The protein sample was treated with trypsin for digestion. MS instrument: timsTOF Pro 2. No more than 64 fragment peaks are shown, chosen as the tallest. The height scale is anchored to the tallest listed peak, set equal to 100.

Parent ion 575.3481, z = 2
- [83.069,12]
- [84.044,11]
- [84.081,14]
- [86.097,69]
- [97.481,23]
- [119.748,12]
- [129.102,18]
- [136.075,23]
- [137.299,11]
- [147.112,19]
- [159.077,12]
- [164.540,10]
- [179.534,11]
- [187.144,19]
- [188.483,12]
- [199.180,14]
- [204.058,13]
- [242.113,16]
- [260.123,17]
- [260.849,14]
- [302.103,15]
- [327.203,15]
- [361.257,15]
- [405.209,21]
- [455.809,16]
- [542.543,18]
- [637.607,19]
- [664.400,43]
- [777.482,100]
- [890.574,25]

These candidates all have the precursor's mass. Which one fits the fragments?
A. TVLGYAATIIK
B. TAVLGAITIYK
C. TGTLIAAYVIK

C.

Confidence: very high
Peak annotations:
| m/z | ion |
|---|---|
| 84.081 | Imm-K-NH3 |
| 86.097 | Imm-L/I |
| 129.102 | y1-H2O |
| 136.075 | Imm-Y |
| 147.112 | y1 |
| 159.077 | b2 |
| 242.113 | b3-H2O |
| 260.123 | b3 |
| 405.209 | internal-AAYV |
| 664.400 | y6 |
| 777.482 | y7 |
| 890.574 | y8 |